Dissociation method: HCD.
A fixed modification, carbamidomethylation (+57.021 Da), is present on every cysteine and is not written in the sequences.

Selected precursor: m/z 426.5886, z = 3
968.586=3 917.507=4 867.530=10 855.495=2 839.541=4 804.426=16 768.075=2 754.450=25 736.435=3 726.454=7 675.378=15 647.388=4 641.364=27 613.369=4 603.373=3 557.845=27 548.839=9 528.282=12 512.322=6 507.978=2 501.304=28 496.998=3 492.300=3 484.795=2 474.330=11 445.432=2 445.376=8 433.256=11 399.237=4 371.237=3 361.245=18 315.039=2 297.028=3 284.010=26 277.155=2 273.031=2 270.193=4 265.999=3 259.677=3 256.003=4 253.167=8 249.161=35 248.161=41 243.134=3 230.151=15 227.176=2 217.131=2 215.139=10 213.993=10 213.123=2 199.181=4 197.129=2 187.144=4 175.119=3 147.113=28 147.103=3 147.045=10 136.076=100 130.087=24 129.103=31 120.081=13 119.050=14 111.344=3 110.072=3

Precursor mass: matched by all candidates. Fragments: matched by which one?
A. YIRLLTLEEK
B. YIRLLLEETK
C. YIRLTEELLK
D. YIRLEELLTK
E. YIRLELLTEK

Candidate D, YIRLEELLTK.

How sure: high
Interpreted peaks: 129.10: y1-H2O, 130.09: y1-NH3, 136.08: Y immonium, 147.11: y1, 187.14: LT-CO internal, 197.13: LT-H2O internal, 199.18: LL-CO internal, 215.14: LT internal, 217.13: b3^2, 227.18: LL internal, 230.15: y2-H2O, 243.13: LE internal, 248.16: y2, 249.16: a2, 270.19: IR internal, 277.16: b2, 361.25: y3, 399.24: RLE internal, 433.26: b3, 474.33: y4, 492.30: y8-H2O^2, 501.30: y8^2, 512.32: IRLE internal, 528.28: RLEE internal, 548.84: y9-H2O^2, 557.85: y9^2, 603.37: y5, 647.39: a5, 675.38: b5, 804.43: b6, 917.51: b7